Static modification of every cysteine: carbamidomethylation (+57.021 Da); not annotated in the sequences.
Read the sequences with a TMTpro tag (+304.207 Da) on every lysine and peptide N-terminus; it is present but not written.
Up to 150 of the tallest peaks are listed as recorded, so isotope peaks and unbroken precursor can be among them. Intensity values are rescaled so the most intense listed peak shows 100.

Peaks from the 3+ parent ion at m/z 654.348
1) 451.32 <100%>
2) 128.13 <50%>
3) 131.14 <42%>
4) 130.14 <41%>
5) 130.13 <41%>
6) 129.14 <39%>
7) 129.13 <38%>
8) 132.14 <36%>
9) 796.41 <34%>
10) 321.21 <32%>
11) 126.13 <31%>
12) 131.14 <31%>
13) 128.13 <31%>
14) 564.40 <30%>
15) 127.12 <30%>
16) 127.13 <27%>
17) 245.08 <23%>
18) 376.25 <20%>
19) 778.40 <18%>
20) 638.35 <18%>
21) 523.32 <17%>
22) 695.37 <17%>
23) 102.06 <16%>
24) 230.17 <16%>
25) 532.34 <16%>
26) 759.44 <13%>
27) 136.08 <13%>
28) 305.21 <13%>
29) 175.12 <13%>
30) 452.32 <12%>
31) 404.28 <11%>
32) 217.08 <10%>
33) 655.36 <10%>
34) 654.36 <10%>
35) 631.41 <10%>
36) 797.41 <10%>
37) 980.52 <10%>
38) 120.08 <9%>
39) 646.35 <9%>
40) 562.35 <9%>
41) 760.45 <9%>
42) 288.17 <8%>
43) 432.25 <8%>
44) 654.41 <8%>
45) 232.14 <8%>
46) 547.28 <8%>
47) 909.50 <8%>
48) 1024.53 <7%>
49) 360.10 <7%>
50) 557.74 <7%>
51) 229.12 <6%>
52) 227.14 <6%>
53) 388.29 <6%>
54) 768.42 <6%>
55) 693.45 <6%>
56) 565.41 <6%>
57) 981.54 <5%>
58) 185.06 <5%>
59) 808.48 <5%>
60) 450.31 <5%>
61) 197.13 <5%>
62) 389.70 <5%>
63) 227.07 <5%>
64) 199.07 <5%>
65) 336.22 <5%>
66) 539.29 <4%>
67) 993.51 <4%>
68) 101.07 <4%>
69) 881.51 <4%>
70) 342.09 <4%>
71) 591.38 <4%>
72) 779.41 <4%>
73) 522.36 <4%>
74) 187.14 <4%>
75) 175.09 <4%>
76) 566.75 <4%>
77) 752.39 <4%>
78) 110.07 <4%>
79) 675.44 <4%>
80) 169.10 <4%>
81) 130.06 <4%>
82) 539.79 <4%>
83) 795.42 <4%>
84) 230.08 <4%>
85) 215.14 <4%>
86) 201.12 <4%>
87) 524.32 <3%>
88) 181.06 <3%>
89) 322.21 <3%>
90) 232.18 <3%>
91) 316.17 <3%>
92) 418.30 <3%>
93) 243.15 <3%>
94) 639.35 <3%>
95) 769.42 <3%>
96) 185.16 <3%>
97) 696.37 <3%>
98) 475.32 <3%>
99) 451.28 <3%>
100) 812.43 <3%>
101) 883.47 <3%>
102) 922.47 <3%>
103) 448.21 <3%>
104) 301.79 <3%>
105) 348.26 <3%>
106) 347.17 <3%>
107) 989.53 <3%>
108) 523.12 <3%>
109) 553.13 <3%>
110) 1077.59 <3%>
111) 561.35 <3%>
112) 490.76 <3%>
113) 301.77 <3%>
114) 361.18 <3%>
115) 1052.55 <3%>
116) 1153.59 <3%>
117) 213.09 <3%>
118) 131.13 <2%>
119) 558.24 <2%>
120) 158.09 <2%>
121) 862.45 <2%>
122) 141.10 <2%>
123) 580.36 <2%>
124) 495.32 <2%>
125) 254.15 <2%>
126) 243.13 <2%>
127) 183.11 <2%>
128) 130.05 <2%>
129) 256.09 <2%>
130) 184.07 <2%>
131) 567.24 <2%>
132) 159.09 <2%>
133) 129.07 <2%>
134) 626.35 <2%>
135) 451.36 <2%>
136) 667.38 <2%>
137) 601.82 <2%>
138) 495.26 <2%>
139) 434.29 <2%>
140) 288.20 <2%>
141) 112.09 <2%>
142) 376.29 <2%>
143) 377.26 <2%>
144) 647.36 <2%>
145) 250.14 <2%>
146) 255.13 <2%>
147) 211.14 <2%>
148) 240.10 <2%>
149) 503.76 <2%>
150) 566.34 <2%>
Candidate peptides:
1. AFN(+0.98)GTIDEDEIK: 99%
PTMs: deamidation on N3 | Chemical formula: C74[13C]14H139N15[15N]4O30 | Monoisotopic mass: 1960.0286 Da | Intensity explained: 62% | Backbone bonds with an ion: 11 of 11 | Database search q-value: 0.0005 | Precursor neutral mass: 1960.022 Da | Order taken from the database: none
Peaks accounted for: 102.06 (Imm-E), 120.08 (Imm-F), 126.13 (tag reporter), 127.12 (tag reporter), 127.13 (tag reporter), 128.13 (tag reporter), 128.13 (tag reporter), 129.13 (tag reporter), 129.14 (tag reporter), 130.13 (tag reporter), 130.14 (tag reporter), 131.13 (tag reporter), 131.14 (tag reporter), 131.14 (tag reporter), 132.14 (tag reporter), 305.21 (tag ion), 342.09 (int(DED-H2O)), 348.26 (a1+), 360.10 (int(DED)), 376.25 (b1+), 377.26 (b1+ M+1), 434.29 (y1-NH3+), 451.32 (y1+), 452.32 (y1+ M+1), 495.32 (a2+), 523.32 (b2+), 524.32 (b2+ M+1), 564.40 (y2+), 565.41 (y2+ M+1), 638.35 (b3+), 639.35 (b3+ M+1), 667.38 (a4+), 675.44 (y3-H2O+), 693.45 (y3+), 695.37 (b4+), 696.37 (b4+ M+1), 768.42 (a5+), 769.42 (a5+ M+1), 778.40 (b5-H2O+), 779.41 (b5-H2O+ M+1), 796.41 (b5+), 797.41 (b5+ M+1), 808.48 (y4+), 909.50 (b6+), 1024.53 (b7+), 1052.55 (y6+)

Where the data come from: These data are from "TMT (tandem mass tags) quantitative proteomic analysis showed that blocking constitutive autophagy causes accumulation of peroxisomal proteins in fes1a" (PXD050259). Biological source: Arabidopsis thaliana. The protease here was trypsin. Instrument used: Q Exactive HF. Fragmentation used: HCD.